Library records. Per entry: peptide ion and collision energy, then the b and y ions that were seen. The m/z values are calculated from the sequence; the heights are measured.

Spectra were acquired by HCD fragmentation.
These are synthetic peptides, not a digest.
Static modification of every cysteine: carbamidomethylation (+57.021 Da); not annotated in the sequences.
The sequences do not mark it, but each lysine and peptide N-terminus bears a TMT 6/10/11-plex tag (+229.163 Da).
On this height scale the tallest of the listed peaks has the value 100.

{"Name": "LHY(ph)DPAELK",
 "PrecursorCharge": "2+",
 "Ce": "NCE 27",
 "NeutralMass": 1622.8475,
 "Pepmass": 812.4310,
 "peaks": [[343.254,25.00,"b1"],[376.276,27.00,"y1"],[480.313,11.00,"b2"],[489.360,17.00,"y2"],[618.402,6.00,"y3"],[641.308,15.00,"y8²⁺"],[723.343,7.00,"b3"],[786.492,100.00,"y5"],[838.370,87.01,"b4"],[901.519,6.00,"y6"],[1135.502,8.00,"b7"],[1144.549,7.00,"y7"],[1248.586,8.00,"b8"],[1281.608,17.00,"y8"]]}

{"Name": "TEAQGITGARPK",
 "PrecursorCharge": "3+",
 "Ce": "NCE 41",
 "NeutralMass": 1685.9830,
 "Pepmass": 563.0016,
 "peaks": [[237.168,8.00,"y2²⁺"],[331.218,14.00,"b1"],[350.737,2.00,"y4²⁺"],[376.276,18.01,"y1"],[379.248,4.00,"y5²⁺"],[429.772,5.00,"y6²⁺"],[460.260,30.00,"b2"],[473.328,100.00,"y2"],[486.314,2.00,"y7²⁺"],[514.824,7.00,"y8²⁺"],[531.298,33.01,"b3"],[578.854,9.00,"y9²⁺"],[607.838,14.00,"b10²⁺"],[614.372,23.00,"y10²⁺"],[629.430,2.00,"y3"],[656.365,3.00,"b11²⁺"],[659.356,24.00,"b4"],[678.893,18.01,"y11²⁺"],[700.467,2.00,"y4"],[716.378,71.00,"b5"],[829.462,15.00,"b6"],[858.536,17.00,"y6"],[930.509,5.00,"b7"],[971.620,3.00,"y7"],[987.531,5.00,"b8"],[1028.641,20.00,"y8"],[1058.568,5.00,"b9"],[1156.700,8.00,"y9"],[1227.737,6.00,"y10"]]}

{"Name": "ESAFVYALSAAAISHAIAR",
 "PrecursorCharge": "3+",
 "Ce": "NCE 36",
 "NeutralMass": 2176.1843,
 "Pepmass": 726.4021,
 "peaks": [[175.119,16.00,"y1"],[246.156,3.00,"y2"],[284.172,5.00,"y5²⁺"],[327.688,5.00,"y6²⁺"],[359.213,2.00,"b1"],[384.230,4.00,"y7²⁺"],[419.748,3.00,"y8²⁺"],[430.277,7.00,"y4"],[446.245,3.00,"b2"],[455.267,3.00,"y9²⁺"],[490.785,4.00,"y10²⁺"],[517.282,12.00,"b3"],[534.301,5.00,"y11²⁺"],[567.336,11.00,"y5"],[654.368,37.01,"y6"],[664.350,50.00,"b4"],[763.419,100.00,"b5"],[767.452,24.00,"y7"],[838.489,33.01,"y8"],[909.526,34.01,"y9"],[926.482,37.99,"b6"],[980.564,27.00,"y10"],[997.519,40.99,"b7"],[1067.596,40.99,"y11"],[1110.603,6.00,"b8"],[1180.680,14.00,"y12"],[1251.717,6.00,"y13"]]}

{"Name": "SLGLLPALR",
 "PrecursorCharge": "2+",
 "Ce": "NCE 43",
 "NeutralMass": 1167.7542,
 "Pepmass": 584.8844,
 "peaks": [[175.119,100.00,"y1"],[288.203,8.00,"y2"],[317.202,40.99,"b1"],[359.240,2.00,"y3"],[430.286,14.00,"b2"],[456.293,30.00,"y4"],[487.308,58.98,"b3"],[569.377,8.00,"y5"],[600.392,98.00,"b4"],[682.461,3.00,"y6"],[713.476,60.99,"b5"],[739.482,16.00,"y7"],[810.529,4.00,"b6"],[852.567,12.00,"y8"],[881.566,10.00,"b7"]]}

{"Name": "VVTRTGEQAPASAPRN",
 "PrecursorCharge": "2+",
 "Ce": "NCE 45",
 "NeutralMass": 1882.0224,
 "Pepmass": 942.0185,
 "peaks": [[133.061,4.00,"y1"],[329.239,100.00,"b1"],[386.215,16.00,"y3"],[428.307,42.99,"b2"],[529.355,12.00,"b3"],[550.817,26.00,"b8²⁺"],[586.335,28.00,"b9²⁺"],[634.862,12.00,"b10²⁺"],[670.380,15.00,"b11²⁺"],[685.456,10.00,"b4"],[712.374,10.00,"y7"],[713.896,18.01,"b12²⁺"],[911.469,7.00,"y9"],[972.568,23.00,"b7"],[1097.533,11.00,"y11"],[1100.626,8.00,"b8"],[1198.581,7.00,"y12"]]}

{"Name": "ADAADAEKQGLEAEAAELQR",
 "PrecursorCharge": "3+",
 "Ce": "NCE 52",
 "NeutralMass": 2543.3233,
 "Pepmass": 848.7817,
 "peaks": [[175.119,70.02,"y1"],[301.207,32.01,"b1"],[303.178,12.00,"y2"],[416.234,100.00,"b2"],[487.271,24.00,"b3"],[545.304,3.00,"y4"],[558.308,13.00,"b4"],[615.840,5.00,"b8²⁺"],[616.341,6.00,"y5"],[673.335,50.98,"b5"],[679.869,4.00,"b9²⁺"],[687.378,9.00,"y6"],[708.380,8.00,"b10²⁺"],[744.373,10.00,"b6"],[764.922,2.00,"b11²⁺"],[829.443,3.00,"b12²⁺"],[873.415,10.00,"b7"],[887.458,5.00,"y8"],[929.483,1.00,"b14²⁺"],[1016.501,1.00,"y9"],[1129.585,1.00,"y10"],[1186.606,2.00,"y11"]]}